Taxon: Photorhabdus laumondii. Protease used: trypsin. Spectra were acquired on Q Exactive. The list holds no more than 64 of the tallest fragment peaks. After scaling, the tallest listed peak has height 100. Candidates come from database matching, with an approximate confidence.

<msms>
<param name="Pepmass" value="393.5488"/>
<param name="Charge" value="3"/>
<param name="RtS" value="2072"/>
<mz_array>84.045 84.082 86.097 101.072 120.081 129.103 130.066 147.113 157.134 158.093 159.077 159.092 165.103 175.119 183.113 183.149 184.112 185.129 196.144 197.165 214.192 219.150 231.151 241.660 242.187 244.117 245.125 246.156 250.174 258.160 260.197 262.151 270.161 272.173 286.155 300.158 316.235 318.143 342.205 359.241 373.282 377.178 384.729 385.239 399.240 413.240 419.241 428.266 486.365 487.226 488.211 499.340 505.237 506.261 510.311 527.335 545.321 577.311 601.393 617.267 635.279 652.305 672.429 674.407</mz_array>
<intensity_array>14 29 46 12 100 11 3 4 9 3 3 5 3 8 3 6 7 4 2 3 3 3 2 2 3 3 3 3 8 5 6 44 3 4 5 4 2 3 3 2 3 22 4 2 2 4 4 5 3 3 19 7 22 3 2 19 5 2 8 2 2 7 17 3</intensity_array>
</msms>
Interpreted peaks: [(175.119, "y1+"), (262.151, "y2+"), (377.178, "y3+"), (505.237, "y4+"), (652.305, "y5+"), (242.187, "b2+"), (428.266, "b3+"), (527.335, "b4+"), (674.407, "b5+"), (158.093, "y1-NH3+"), (245.125, "y2-NH3+"), (487.226, "y4-H2O+"), (488.211, "y4-NH3+"), (244.117, "y4-H2O++"), (635.279, "y5-NH3+"), (318.143, "y5-NH3++"), (510.311, "b4-NH3+"), (214.192, "a2+"), (499.340, "a4+"), (258.160, "int(WV-CO)"), (286.155, "int(WV)"), (399.240, "int(IWV)"), (84.045, "immonium Q-NH3"), (84.082, "immonium K-NH3"), (86.097, "immonium L/I"), (101.072, "immonium Q"), (120.081, "immonium F"), (159.092, "immonium W")]
Leading candidate: KIWVFQDSR (confidence 0.99)
Modified residues: none | Molecular formula: C55H83N15O14 | Precursor mass error: +0.2 ppm | Bond coverage: 7 of 8 | Protein match: Uncharacterized protein (GPY51_05945, A0A6L9JHU2) | Organism: Photorhabdus laumondii | Order not shown by the fragments: K1-I2